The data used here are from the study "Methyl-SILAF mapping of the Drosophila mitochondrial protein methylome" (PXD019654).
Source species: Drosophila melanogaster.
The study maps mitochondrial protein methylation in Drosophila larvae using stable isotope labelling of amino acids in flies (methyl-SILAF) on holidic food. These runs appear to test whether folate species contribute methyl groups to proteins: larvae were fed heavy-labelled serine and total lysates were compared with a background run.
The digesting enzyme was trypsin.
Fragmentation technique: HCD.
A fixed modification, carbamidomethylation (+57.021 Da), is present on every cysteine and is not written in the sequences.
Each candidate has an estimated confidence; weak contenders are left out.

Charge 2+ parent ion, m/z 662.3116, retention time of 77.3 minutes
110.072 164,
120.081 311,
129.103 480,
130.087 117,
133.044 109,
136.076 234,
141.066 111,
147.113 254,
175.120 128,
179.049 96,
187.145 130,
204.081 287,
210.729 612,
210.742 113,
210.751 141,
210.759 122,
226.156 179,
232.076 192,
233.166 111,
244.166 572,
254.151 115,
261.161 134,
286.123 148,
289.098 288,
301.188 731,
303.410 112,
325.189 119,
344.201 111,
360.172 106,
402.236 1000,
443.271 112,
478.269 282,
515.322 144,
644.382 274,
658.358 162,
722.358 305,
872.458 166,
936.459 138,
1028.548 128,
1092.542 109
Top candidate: CAGVDVPM[Oxidation]PYAK (very strong)
PTMs: oxidation on M8
Precursor error: +6.6 ppm
Intensity explained: 36%
Cleavages seen: 6 of 11
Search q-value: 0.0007
Protein: Pyruvate dehydrogenase E1 component subunit beta, mitochondrial (Pdhb, Q7K5K3)
Position in protein: 321-332
Measured neutral mass: 1322.609 Da
Peak annotations:
- y1, 147.113
- y4, 478.269
- y6, 722.358
- y8, 936.459
- y10, 1092.542
- b2, 232.076
- b3, 289.098
- y1-H2O, 129.103
- y1-NH3, 130.087
- y6-CH4SO, 658.358
- y8-CH4SO, 872.458
- y10-CH4SO, 1028.548
- a1, 133.044
- a2, 204.081
- immonium Y, 136.076